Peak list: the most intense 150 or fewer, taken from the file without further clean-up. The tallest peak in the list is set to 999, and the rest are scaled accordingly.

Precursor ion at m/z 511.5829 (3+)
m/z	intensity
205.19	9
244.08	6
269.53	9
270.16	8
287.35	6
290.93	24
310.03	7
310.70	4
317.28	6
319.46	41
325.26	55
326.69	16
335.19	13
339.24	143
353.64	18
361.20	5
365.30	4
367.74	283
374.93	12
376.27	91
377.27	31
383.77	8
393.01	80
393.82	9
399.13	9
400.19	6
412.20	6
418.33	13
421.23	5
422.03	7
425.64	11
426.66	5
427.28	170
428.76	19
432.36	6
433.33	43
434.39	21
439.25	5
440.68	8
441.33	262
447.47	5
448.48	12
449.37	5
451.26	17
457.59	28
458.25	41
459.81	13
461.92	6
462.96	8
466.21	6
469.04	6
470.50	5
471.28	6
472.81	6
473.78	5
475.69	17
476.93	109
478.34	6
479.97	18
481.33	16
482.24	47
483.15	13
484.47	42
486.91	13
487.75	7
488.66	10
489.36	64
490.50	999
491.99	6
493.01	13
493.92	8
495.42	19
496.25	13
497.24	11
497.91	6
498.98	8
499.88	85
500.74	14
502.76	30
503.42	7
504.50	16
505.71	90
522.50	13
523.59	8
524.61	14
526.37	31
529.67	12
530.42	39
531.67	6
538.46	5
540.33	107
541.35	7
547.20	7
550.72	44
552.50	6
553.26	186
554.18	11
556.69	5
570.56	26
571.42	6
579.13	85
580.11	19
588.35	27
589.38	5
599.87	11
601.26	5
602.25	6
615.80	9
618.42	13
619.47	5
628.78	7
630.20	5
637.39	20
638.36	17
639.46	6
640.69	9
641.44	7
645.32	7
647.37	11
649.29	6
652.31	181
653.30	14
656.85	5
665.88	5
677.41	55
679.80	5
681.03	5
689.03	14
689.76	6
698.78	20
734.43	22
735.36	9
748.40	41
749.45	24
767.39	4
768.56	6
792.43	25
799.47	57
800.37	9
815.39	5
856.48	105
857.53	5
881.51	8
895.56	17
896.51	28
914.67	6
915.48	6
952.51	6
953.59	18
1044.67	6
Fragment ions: 490.50 = b6^2, 367.74 = b4^2, 441.33 = b5^2, 553.26 = y4, 652.31 = y5, 339.24 = b3^2, 540.33 = b2, 856.48 = y7, 505.71 = precursor-H2O^3, 799.47 = y6, 677.41 = b3, 482.24 = y3, 526.37 = b7^2, 734.43 = b4, 653.30 = y5 13C, 483.15 = y3 13C, 554.18 = y4 13C, 735.36 = b4 13C, 800.37 = y6 13C, 541.35 = b2 13C, 857.53 = y7 13C
Top candidate: (+229.16)-YFHGFVAM(+15.99)C(+57.02)R (almost certain)
Modified residues: a TMT 6/10/11-plex tag on the N-terminus, oxidation on M8 and carbamidomethylation on C9; Calculated monoisotopic mass: 1531.7267 Da; Error: +0.1 ppm; Backbone bonds with an ion: 6 of 9; Taxon: Homo sapiens; Neutral mass: 1531.727 Da; Order taken from the database: Y1-F2, M8-R10

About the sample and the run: The analysed material came from Homo sapiens. The sample: run type: fraction series; strain: Jurkat; material: cells; health: T-cell acute lymphoblastic leukemia cell line; time: 4 hours; tmt channels: vehicle (DMSO) x3, ALV1 1 µM, ALV2 1 µM; fraction: 14. Enzyme used for proteolysis: trypsin. Fragmentation by CID; spectra measured on Orbitrap Fusion Lumos. MS2 resolution: low (0.5 m/z tolerance).